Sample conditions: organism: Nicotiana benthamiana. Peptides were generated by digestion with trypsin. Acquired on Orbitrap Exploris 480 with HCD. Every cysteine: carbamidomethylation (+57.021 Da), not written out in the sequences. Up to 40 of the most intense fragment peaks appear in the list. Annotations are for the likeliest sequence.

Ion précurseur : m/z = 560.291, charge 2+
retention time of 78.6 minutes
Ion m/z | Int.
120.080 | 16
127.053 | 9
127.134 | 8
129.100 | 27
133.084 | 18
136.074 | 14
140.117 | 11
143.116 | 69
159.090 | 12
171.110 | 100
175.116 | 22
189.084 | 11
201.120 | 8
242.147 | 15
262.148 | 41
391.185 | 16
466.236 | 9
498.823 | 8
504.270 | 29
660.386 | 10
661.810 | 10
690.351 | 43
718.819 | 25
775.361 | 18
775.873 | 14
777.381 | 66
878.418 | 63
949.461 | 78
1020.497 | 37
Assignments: 143.12 [a2+] | 159.09 [imm(W)] | 171.11 [b2+] | 175.12 [y1+] | 189.08 [TS internal] | 242.15 [b3+] | 262.15 [y2+] | 391.19 [y3+] | 504.27 [y4+] | 690.35 [y5+] | 777.38 [y6+] | 878.42 [y7+] | 949.46 [y8+] | 1020.50 [y9+]
Suggested sequence: VAATSWLESR (secure)
Modifications: none; Theoretical neutral mass: 1118.5720 Da